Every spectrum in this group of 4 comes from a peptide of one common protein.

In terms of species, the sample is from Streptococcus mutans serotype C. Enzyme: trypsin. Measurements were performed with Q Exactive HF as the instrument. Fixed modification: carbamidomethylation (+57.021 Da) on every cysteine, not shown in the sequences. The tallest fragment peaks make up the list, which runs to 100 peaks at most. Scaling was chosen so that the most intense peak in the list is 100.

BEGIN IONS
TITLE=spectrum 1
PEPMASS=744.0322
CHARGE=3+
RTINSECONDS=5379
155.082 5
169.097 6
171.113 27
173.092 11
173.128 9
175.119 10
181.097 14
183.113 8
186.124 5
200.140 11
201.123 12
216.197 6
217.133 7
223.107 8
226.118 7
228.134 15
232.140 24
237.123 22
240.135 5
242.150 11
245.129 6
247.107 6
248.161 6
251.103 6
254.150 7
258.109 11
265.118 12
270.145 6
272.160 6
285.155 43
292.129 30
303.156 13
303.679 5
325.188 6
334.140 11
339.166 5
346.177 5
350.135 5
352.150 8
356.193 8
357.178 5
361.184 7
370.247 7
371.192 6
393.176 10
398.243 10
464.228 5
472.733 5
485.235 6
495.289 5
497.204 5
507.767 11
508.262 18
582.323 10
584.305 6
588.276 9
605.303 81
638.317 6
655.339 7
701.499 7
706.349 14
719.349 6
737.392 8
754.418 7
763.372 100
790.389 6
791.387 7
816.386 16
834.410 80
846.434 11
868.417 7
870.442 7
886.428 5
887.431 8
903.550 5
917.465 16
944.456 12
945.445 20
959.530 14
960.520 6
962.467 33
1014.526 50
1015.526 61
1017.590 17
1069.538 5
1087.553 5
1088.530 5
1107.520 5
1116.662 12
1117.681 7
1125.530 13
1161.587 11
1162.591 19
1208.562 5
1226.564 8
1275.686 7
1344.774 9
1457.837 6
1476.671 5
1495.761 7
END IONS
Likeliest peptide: GINLQEVSYTYQAGTPFEGR
ID confidence: 0.99
Runners-up: none in contention
Ion assignments: 171.113 (b2), 175.119 (y1), 181.097 (y3 2+), 200.140 (int IN-CO), 217.133 (int PF-CO), 223.107 (int SY-CO), 228.134 (int IN), 232.140 (y2), 237.123 (int YT-CO), 242.150 (int LQ), 245.129 (int PF), 247.107 (int YT-H2O), 251.103 (int SY), 258.109 (int QE), 265.118 (int YT), 285.155 (b3), 292.129 (int YQ), 303.156 (y5 2+), 334.140 (int FEG), 339.166 (int QEV-H2O), 346.177 (int TPF), 352.150 (int SYT), 356.193 (int NLQ), 357.178 (int QEV), 361.184 (y3), 370.247 (a4), 371.192 (int LQE), 393.176 (int TYQ), 398.243 (b4), 472.733 (y9-H2O 2+), 485.235 (int NLQE), 588.276 (y5-NH3), 605.303 (y5), 638.317 (b6-NH3), 655.339 (b6), 706.349 (y6), 763.372 (y7), 834.410 (y8), 944.456 (y9-H2O), 945.445 (y9-NH3), 962.467 (y9), 1088.530 (b10-NH3), 1107.520 (y10-H2O), 1125.530 (y10), 1208.562 (y11-H2O), 1476.671 (y13)

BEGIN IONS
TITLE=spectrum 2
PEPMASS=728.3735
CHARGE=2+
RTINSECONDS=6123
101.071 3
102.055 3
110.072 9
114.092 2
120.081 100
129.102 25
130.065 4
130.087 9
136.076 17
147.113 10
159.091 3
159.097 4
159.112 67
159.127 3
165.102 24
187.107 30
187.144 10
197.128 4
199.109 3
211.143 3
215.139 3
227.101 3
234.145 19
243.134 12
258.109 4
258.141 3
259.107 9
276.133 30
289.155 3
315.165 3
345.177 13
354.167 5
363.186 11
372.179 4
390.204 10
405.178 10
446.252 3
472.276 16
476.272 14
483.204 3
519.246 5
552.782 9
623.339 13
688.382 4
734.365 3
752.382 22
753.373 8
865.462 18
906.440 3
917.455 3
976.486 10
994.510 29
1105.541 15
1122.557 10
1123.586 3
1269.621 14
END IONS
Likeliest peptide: SVFQEIEFLESK
ID confidence: 0.99
Runners-up: none in contention
Ion assignments: 101.071 (imm(Q)), 102.055 (imm(E)), 120.081 (imm(F)), 129.102 (y1-H2O), 130.087 (y1-NH3), 147.113 (y1), 159.112 (a2), 187.107 (b2), 215.139 (int EI-CO), 234.145 (y2), 243.134 (int EI), 258.109 (int QE), 276.133 (int FQ), 345.177 (y3-H2O), 363.186 (y3), 390.204 (int IEF), 405.178 (int FQE), 476.272 (y4), 519.246 (int EIEF), 552.782 (y9-H2O 2+), 623.339 (y5), 734.365 (y6-H2O), 752.382 (y6), 865.462 (y7), 976.486 (y8-H2O), 994.510 (y8), 1105.541 (y9-NH3), 1122.557 (y9), 1269.621 (y10)

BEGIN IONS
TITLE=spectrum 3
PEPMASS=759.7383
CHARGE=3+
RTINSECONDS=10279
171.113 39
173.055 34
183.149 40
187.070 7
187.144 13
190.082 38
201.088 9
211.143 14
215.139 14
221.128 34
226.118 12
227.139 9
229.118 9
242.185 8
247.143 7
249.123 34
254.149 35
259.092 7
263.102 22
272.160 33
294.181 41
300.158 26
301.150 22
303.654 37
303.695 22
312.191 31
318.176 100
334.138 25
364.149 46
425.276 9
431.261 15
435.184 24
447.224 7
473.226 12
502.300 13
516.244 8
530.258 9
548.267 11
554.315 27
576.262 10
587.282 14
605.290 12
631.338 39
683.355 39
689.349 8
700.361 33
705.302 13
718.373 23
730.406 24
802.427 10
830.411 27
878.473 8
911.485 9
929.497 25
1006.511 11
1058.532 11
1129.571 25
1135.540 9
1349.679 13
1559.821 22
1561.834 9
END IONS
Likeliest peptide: GITFDALPITLEEFVEAIKNG
ID confidence: 0.99
Runners-up: none in contention
Ion assignments: 171.113 (b2), 173.055 (y2-NH3), 183.149 (int LP-CO), 187.070 (int DA), 187.144 (int IT-CO), 190.082 (y2), 201.088 (int EA), 211.143 (int LP), 215.139 (int IT), 221.128 (int TF-CO), 229.118 (int VE), 242.185 (int IK), 247.143 (int FV), 249.123 (int TF), 254.149 (b3-H2O), 259.092 (int EE), 263.102 (int FD), 272.160 (b3), 294.181 (int PIT-H2O), 301.150 (y3-NH3), 312.191 (int PIT), 318.176 (y3), 334.138 (int FDA), 364.149 (int TFD), 425.276 (int LPIT), 431.261 (y4), 435.184 (int TFDA), 447.224 (int FDAL), 502.300 (y5), 516.244 (b5-H2O), 554.315 (int PITLE), 587.282 (b6-H2O), 605.290 (b6), 631.338 (y6), 683.355 (int PITLEE), 700.361 (b7-H2O), 718.373 (b7), 730.406 (y7), 1006.511 (y9), 1135.540 (y10), 1349.679 (y12), 1559.821 (y14)

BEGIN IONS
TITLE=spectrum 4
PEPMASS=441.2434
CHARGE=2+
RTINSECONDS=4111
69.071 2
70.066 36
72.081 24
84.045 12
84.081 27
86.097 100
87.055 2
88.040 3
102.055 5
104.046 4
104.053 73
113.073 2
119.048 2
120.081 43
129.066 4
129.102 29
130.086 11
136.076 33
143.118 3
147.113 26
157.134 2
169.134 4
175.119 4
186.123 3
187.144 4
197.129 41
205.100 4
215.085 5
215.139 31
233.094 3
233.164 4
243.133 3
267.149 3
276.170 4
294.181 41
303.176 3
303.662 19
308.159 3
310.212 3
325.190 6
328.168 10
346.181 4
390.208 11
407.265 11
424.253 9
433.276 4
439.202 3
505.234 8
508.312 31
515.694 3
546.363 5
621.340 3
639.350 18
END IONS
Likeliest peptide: ELMTLFK
ID confidence: 0.99
Runners-up: none in contention
Ion assignments: 84.045 (imm(E-H2O)), 84.081 (imm(K-NH3)), 86.097 (imm(L/I)), 102.055 (a1), 104.053 (imm(M)), 120.081 (imm(F)), 129.102 (y1-H2O), 130.086 (y1-NH3), 147.113 (y1), 205.100 (int MT-CO), 215.085 (int MT-H2O), 215.139 (a2), 233.094 (int MT), 243.133 (b2), 276.170 (y2-H2O), 294.181 (y2), 346.181 (a3), 407.265 (y3), 508.312 (y4), 621.340 (y5-H2O), 639.350 (y5)

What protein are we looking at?
Energy-coupling factor transporter ATP-binding protein EcfA2 (ecfA2, Q8DRS0).

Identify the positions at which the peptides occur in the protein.
GINLQEVSYTYQAGTPFEGR (2-21), ELMTLFK (183-189), SVFQEIEFLESK (231-242), GITFDALPITLEEFVEAIKNG (260-280).

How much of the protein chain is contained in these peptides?
21% of the protein: 60 of 280 residues.